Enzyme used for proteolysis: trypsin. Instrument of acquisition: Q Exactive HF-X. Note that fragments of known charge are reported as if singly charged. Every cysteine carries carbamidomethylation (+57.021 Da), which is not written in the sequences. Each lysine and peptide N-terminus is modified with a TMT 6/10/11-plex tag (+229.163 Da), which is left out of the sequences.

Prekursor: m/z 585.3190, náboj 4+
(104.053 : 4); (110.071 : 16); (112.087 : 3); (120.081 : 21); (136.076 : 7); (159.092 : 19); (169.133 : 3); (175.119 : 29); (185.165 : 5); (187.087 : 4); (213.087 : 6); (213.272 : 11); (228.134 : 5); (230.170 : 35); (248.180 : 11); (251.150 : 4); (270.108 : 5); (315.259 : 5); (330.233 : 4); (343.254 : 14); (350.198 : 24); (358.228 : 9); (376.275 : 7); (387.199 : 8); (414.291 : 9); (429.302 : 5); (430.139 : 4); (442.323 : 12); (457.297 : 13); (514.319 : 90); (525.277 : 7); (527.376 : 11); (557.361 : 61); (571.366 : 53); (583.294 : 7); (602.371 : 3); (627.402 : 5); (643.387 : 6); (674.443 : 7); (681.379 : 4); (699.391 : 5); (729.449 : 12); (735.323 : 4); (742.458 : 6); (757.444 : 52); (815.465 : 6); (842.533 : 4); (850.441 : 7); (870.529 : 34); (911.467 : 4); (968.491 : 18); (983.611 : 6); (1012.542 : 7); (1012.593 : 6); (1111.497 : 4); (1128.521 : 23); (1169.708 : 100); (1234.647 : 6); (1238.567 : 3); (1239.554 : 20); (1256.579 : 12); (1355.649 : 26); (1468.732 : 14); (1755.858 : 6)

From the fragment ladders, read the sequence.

A neutral mass of 2337.247 Da follows from the precursor at m/z 585.3190 with charge 4+.

The y series is read from the C-terminus and starts from water plus a proton (19.018):
y1 175.119: +156.101 = R
y3 387.199: +212.080 = a gap that may be D + P (this step gives no order)
y 699.391: +312.192 = possibly R + R
y 911.467: +212.076 = a gap that may be D + P (this step gives no order)
y 968.491: +57.024 = G
y 1128.521: +160.030 = C(+57.02)
y 1256.579: +128.058 = Q
y 1355.649: +99.070 = V
y 1468.732: +113.083 = L/I
From the final y ion to the whole peptide (MH+): 869.52 = an unassigned stretch

b series (read from the N-terminus; start 1.007, a proton):
b1 343.254: +342.247 = L/I with the terminal +229.16
b2 442.323: +99.069 = V
b3 571.366: +129.043 = E
b4 757.444: +186.078 = W
b5 870.529: +113.085 = L/I
b6 983.611: +113.082 = L/I

Putting the steps together: LVEWLLVQCG[212.076][312.192][212.080]R. This is not a full sequence. Leu and Ile weigh the same, so both are written L.

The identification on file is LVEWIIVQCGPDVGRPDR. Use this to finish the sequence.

PD weighs 212.080, for the gap of 212.076.
VGR weighs 312.191, for the gap of 312.192.
PD weighs 212.080, for the gap of 212.080.
The whole peptide comes to 2337.247 Da, against 2337.247 measured.

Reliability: confident, 99%
Annotated peaks:
571.366 → b3+
757.444 → b4+
230.170 → tag ion
870.529 → b5+
175.119 → y1+
1355.649 → y12+
350.198 → y6++
1128.521 → y10+
1239.554 → y11-NH3+
159.092 → imm. W
968.491 → y9+
1468.732 → y13+
343.254 → b1+
1256.579 → y11+
442.323 → b2+
729.449 → a4+
387.199 → y3+
583.294 → y5-NH3+
525.277 → internal PDVGR
213.087 → internal PD
983.611 → b6+
228.134 → internal VQ
315.259 → a1+
270.108 → internal GPD
699.391 → y6+
911.467 → y8+
681.379 → y6-H2O+
842.533 → a5+
1111.497 → y10-NH3+
430.139 → internal CGPD
112.087 → imm. R-NH3
1238.567 → y11-H2O+